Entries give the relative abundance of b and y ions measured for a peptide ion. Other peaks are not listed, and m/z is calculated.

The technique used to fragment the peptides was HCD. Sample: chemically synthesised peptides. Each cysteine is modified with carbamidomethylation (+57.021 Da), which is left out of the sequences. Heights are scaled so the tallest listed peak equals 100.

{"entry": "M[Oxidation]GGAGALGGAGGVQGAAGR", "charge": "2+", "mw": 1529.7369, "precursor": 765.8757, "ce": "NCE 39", "ms2": [[175.119, 14, "y1"], [205.064, 36, "b2"], [232.140, 7, "y2"], [262.086, 23, "b3"], [303.178, 10, "y3"], [333.123, 7, "b4"], [374.215, 5, "y4"], [390.144, 6, "b5"], [431.236, 16, "y5"], [461.181, 6, "b6"], [559.295, 12, "y6"], [658.363, 5, "y7"], [715.385, 7, "y8"], [772.406, 24, "y9"], [843.443, 12, "y10"], [900.465, 28, "y11"], [957.486, 100, "y12"], [1070.570, 48, "y13"], [1141.607, 13, "y14"], [1198.629, 26, "y15"], [1269.666, 6, "y16"], [1326.687, 3, "y17"]]}

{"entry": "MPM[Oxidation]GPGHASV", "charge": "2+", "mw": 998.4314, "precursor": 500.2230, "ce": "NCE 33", "ms2": [[118.086, 7, "y1"], [205.118, 24, "y2"], [229.101, 7, "b2"], [276.155, 5, "y3"], [284.148, 1, "y6^2"], [362.649, 58, "b7^2"], [386.176, 3, "y8^2"], [398.167, 15, "b8^2"], [413.214, 7, "y4"], [433.157, 4, "b4"], [434.703, 100, "y9^2"], [441.683, 9, "b9^2"], [470.236, 3, "y5"], [567.289, 14, "y6"], [587.232, 12, "b6"], [624.310, 40, "y7"], [724.291, 10, "b7"], [771.345, 23, "y8"], [795.328, 4, "b8"], [868.398, 20, "y9"]]}

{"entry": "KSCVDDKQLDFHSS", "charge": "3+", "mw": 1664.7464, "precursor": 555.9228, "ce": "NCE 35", "ms2": [[106.050, 23, "y1"], [193.082, 45, "y2"], [216.134, 12, "b2"], [330.141, 58, "y3"], [376.165, 10, "b3"], [417.195, 10, "b7^2"], [475.233, 18, "b4"], [477.209, 50, "y4"], [481.224, 38, "b8^2"], [537.766, 10, "b9^2"], [538.754, 20, "y9^2"], [590.260, 58, "b5"], [592.236, 45, "y5"], [595.280, 15, "b10^2"], [596.267, 20, "y10^2"], [645.802, 5, "y11^2"], [668.814, 20, "b11^2"], [705.287, 100, "b6"], [725.817, 10, "y12^2"], [737.343, 20, "b12^2"], [769.333, 25, "y13^2"], [833.382, 75, "b7"], [961.441, 12, "b8"], [1191.528, 10, "y10"]]}

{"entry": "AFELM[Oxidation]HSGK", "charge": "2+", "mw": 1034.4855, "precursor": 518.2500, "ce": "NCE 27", "ms2": [[147.113, 5, "y1"], [204.134, 10, "y2"], [219.113, 71, "b2"], [291.166, 15, "y3"], [344.676, 3, "y6^2"], [348.155, 23, "b3"], [409.197, 30, "y7^2"], [428.225, 17, "y4"], [461.239, 5, "b4"], [482.731, 59, "y8^2"], [575.261, 27, "y5"], [608.275, 2, "b5"], [688.345, 49, "y6"], [745.334, 5, "b6"], [817.387, 100, "y7"], [832.366, 4, "b7"], [889.387, 2, "b8"], [964.456, 4, "y8"]]}

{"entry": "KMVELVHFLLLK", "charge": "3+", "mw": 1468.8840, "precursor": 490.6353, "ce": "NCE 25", "ms2": [[147.113, 26, "y1"], [260.143, 3, "b2"], [260.197, 8, "y2"], [373.281, 5, "y3"], [385.750, 37, "y6^2"], [419.236, 22, "b7^2"], [435.284, 5, "y7^2"], [486.365, 10, "y4"], [488.254, 4, "b4"], [491.826, 9, "y8^2"], [492.770, 16, "b8^2"], [549.312, 34, "b9^2"], [556.347, 14, "y9^2"], [601.338, 15, "b5"], [605.882, 79, "y10^2"], [633.433, 30, "y5"], [662.396, 10, "b11^2"], [671.402, 100, "y11^2"], [700.406, 16, "b6"], [770.492, 26, "y6"], [837.465, 2, "b7"], [869.561, 9, "y7"], [982.645, 6, "y8"], [1111.687, 6, "y9"], [1210.702, 3, "b10"]]}